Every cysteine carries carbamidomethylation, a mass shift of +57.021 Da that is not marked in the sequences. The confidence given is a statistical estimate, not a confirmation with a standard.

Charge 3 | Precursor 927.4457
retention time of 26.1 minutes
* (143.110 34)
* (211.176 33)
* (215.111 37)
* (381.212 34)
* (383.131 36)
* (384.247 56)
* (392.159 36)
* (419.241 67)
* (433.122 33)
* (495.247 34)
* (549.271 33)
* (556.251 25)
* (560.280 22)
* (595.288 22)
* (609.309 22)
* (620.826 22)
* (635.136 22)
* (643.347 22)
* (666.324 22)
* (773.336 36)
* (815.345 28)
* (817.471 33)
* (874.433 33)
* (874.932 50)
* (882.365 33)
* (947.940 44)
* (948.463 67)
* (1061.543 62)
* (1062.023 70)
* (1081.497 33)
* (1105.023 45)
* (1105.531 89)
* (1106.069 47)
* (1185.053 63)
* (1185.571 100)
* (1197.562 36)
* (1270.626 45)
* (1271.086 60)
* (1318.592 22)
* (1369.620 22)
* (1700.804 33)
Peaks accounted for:
419.241 y3 +MLR
817.471 y6 +RIE
1061.543 y8 +ED
874.433 y14++
1105.023 y19++
1185.053 y20++ +C
643.347 y5-H2O
874.932 y14++ iso1
1105.531 y19++ iso1
Peptide call: AGLGLCSGGIFGLNESWEDRIEMLR (0.90)
Formula: C120H190N34O38S2; Calculated monoisotopic mass: 2779.3422 Da; Precursor mass error: -9.7 ppm; Neutral mass: 2779.315 Da

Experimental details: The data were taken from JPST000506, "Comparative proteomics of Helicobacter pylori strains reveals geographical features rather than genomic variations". Enzyme: trypsin.